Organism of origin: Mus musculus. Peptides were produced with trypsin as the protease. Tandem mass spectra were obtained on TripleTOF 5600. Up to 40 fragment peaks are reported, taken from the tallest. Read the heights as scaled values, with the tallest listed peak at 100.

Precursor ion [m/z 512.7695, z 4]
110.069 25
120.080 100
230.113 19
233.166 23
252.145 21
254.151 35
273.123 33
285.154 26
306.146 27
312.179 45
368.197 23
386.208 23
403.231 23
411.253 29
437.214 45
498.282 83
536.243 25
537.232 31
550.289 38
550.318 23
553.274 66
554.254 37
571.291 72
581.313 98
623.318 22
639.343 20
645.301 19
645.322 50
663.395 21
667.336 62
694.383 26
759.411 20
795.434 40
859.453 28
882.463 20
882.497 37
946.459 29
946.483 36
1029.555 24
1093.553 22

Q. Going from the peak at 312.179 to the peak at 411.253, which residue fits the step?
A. It works out to 99.074, which fits valine (V) (residue mass 99.068).

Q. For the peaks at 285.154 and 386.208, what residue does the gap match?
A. gap=101.054; residue=threonine (T); residue mass=101.048

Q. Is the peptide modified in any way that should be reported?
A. Yes, oxidation on M15.

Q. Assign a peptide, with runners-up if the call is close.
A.
#1 LGNTQGIISAFSTIM[Oxidation]SVHR 0.99

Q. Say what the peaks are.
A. Imm-H (110.069) | Imm-F (120.080) | int. TQ (230.113) | int. GNT (273.123) | b3 (285.154) | int. SAF (306.146) | y2 (312.179) | b4-H2O (368.197) | b4 (386.208) | y3 (411.253) | y4 (498.282) | b6-H2O (553.274) | b6-NH3 (554.254) | b6 (571.291) | y5 (645.322) | b7-NH3 (667.336) | y14-NH3^2 (759.411) | y7 (859.453) | y16^2 (882.463) | y8 (946.483) | y9-CH4SO (1029.555) | y9 (1093.553)